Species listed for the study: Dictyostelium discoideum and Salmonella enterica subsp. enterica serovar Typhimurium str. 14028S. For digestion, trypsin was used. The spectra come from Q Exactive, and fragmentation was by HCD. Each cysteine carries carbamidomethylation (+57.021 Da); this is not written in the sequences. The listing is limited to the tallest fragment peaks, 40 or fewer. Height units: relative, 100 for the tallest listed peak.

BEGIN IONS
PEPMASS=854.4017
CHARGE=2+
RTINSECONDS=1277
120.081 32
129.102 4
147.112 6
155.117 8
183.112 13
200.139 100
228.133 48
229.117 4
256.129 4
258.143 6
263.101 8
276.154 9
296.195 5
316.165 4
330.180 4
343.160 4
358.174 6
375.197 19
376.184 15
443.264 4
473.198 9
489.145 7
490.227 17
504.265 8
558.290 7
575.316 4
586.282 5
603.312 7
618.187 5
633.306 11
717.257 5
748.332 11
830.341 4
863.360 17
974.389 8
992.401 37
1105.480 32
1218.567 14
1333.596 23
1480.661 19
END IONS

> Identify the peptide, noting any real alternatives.
NLFDLLQ(deam)DDEEVEK
Reliability: high, 99%

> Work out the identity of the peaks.
- F immonium, 120.081
- y1-H2O, 129.102
- y1, 147.112
- a2, 200.139
- b2, 228.133
- int DL, 229.117
- y2-H2O, 258.143
- int FD, 263.101
- y2, 276.154
- b3-NH3, 358.174
- b3, 375.197
- int LFD, 376.184
- b4-NH3, 473.198
- int Q(deam)DDE, 489.145
- b4, 490.227
- y4, 504.265
- a5, 575.316
- b5-NH3, 586.282
- b5, 603.312
- y5, 633.306
- y6, 748.332
- y7, 863.360
- y8-H2O, 974.389
- y8, 992.401
- y9, 1105.480
- y10, 1218.567
- y12, 1480.661

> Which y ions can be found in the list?
y1, y2, y4, y5, y6, y7, y8, y9, y10 and y12.

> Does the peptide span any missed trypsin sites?
None.

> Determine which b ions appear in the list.
b2, b3, b4 and b5.

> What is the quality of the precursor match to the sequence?
Using the theoretical m/z of 854.4016, one obtains an error of +0.1 ppm.